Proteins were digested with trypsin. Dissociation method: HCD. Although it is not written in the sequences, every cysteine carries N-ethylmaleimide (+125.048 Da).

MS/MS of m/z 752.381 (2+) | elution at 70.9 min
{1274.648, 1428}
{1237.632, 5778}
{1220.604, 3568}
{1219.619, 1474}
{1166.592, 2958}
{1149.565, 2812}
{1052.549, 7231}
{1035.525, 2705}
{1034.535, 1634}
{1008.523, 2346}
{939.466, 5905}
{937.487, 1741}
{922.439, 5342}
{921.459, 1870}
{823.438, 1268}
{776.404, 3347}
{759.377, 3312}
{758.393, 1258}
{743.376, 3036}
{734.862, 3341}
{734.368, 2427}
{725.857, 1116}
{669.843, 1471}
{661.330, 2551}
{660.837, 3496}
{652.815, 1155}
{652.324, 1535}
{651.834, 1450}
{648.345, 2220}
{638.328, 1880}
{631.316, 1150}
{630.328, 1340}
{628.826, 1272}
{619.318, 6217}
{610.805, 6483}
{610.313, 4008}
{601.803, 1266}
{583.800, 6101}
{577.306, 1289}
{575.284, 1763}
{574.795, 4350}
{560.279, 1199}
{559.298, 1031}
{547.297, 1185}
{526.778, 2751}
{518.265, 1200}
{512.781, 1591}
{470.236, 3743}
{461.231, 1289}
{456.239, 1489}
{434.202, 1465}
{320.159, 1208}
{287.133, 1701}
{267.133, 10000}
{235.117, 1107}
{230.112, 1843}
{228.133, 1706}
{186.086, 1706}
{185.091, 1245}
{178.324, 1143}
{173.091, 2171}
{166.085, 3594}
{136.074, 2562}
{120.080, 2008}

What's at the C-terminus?
Phenylalanine, written F.

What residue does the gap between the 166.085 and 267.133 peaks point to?
A residue mass of 101.048, that of threonine (T), matches the observed gap of 101.048.

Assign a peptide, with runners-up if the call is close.
QTPHLAQYLNATF, probability 0.99

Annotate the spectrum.
120.080 -> immonium F; 136.074 -> immonium Y; 166.085 -> y1; 173.091 -> int. AT; 186.086 -> int. NA; 228.133 -> int. LN; 230.112 -> b2; 235.117 -> int. PH; 267.133 -> y2; 287.133 -> int. NAT; 320.159 -> y3-18; 434.202 -> y4-18; 461.231 -> b8-18(2+); 470.236 -> b8(2+); 518.265 -> b9-17(2+); 526.778 -> b9(2+); 547.297 -> int. PHLAQ; 559.298 -> b5-18; 560.279 -> b5-17; 574.795 -> b10-18(2+); 575.284 -> b10-17(2+); 577.306 -> b5; 583.800 -> b10(2+); 610.313 -> b11-18(2+); 610.805 -> b11-17(2+); 619.318 -> b11(2+); 628.826 -> y11-18(2+); 630.328 -> b6-18; 631.316 -> b6-17; 648.345 -> b6; 660.837 -> b12-18(2+); 661.330 -> b12-17(2+); 669.843 -> b12(2+); 743.376 -> p-18(2+); 758.393 -> b7-18; 759.377 -> b7-17; 776.404 -> b7; 921.459 -> b8-18; 922.439 -> b8-17; 939.466 -> b8; 1034.535 -> b9-18; 1035.525 -> b9-17; 1052.549 -> b9; 1149.565 -> b10-17; 1166.592 -> b10; 1219.619 -> b11-18; 1220.604 -> b11-17; 1237.632 -> b11; 1274.648 -> y11

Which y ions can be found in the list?
y1, y2 and y11.

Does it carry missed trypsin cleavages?
None were missed.